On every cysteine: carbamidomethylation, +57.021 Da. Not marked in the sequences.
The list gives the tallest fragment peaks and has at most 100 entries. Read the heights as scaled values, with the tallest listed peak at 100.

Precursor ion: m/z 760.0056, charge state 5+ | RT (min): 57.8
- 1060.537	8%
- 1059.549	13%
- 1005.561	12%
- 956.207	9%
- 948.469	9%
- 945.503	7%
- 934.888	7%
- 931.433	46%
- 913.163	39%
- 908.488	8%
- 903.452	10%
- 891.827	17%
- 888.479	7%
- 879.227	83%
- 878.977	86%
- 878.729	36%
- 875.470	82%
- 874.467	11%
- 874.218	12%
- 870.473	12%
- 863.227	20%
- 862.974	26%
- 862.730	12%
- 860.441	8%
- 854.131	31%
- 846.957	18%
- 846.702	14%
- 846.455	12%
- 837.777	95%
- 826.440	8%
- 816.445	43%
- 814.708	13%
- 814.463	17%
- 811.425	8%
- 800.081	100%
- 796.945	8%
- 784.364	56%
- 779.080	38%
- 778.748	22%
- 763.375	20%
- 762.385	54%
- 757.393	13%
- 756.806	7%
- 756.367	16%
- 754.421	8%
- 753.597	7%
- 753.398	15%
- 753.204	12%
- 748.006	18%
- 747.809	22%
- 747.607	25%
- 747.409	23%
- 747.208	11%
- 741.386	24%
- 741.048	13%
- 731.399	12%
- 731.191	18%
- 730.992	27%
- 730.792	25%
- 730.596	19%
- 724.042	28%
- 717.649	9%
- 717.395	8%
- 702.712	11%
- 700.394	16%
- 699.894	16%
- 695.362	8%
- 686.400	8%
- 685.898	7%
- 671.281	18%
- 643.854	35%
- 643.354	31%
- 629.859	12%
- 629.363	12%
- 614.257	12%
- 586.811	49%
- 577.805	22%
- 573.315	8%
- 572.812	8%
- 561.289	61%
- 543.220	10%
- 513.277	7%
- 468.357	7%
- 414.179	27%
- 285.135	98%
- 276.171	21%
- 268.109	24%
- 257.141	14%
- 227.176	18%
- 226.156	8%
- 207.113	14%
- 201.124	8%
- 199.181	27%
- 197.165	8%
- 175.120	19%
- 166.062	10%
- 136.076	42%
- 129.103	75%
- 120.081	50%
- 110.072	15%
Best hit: FHEEAGIFKLLIIDSIM[Oxidation]ALFRVDFSGRGELAER (high)
Modified residues: oxidation on M17
Calculated monoisotopic mass: 3794.9818 Da
Precursor error: +2.6 ppm
Taxon: Homo sapiens
Peak assignments:
110.072 → imm(H)
120.081 → imm(F)
175.120 → y(1)
199.181 → int LL-CO
201.124 → int SI
227.176 → int LL
257.141 → a(2)
276.171 → int FK
285.135 → b(2)
414.179 → b(3)
468.357 → int KLLI
543.220 → b(4)
561.289 → y(10)²⁺
577.805 → b(10)-H2O²⁺
586.811 → b(10)²⁺
614.257 → b(5)
643.354 → b(11)²⁺
643.854 → b(11)²⁺ iso1
671.281 → b(6)
699.894 → b(12)²⁺
700.394 → b(12)²⁺ iso1
724.042 → y(19)³⁺
730.596 → y(32)⁵⁺
730.792 → y(32)⁵⁺ iso1
730.992 → y(32)⁵⁺ iso2
731.191 → y(32)⁵⁺ iso3
747.208 → precursor-CH4SO⁵⁺
747.409 → precursor-CH4SO⁵⁺ iso1
747.607 → precursor-CH4SO⁵⁺ iso2
747.809 → precursor-CH4SO⁵⁺ iso3
756.367 → a(7)
762.385 → y(20)³⁺
784.364 → b(7)
800.081 → y(21)³⁺
837.777 → y(22)³⁺
875.470 → y(23)³⁺
913.163 → y(24)³⁺
931.433 → b(8)

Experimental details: Sample origin: Homo sapiens. Digest: trypsin. Dissociation method: HCD.